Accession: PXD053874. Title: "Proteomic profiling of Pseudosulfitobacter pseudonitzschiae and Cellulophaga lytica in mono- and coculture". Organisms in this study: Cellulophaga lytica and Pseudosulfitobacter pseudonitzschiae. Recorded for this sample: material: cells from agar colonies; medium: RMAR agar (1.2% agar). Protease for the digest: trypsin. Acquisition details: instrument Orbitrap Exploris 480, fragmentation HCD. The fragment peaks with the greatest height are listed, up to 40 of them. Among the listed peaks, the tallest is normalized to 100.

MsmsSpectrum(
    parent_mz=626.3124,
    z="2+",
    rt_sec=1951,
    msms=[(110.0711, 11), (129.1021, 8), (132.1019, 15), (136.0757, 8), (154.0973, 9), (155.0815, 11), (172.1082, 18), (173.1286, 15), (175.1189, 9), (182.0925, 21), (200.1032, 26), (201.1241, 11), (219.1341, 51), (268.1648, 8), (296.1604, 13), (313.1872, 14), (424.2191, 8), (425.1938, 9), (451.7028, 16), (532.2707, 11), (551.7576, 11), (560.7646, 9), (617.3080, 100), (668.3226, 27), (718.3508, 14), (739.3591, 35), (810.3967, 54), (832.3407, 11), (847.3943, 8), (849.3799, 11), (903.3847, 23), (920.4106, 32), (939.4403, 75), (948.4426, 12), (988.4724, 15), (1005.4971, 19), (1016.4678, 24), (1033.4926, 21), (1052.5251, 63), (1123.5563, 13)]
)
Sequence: QAIEAAGGEAISL + a sodium ion in place of a proton (+21.982 Da) (site open)
Confidence: fairly confident, 90%
Other contenders: none
Source protein: Large ribosomal subunit protein uL15 (rplO, F0RF11)
Protein positions: 138-150
Species: Cellulophaga lytica
Measured neutral mass: 1250.610 Da
Fragment assignments: {"y1": 132.1019, "y2": 219.1341, "y7": 668.3226, "y8": 739.3591, "y9": 810.3967, "y10": 939.4403, "y11": 1052.5251, "y12": 1123.5563, "b2": 200.1032, "b3": 313.1872, "b9": 849.3799, "b10": 920.4106, "b11": 1033.4926, "y2-H2O": 201.1241, "b2-H2O": 182.0925, "b3-NH3": 296.1604, "b4-H2O": 424.2191, "b9-NH3": 832.3407, "b10-NH3": 903.3847, "b11-NH3": 1016.4678, "a2": 172.1082, "a11": 1005.4971, "parent-H2O++": 617.3080}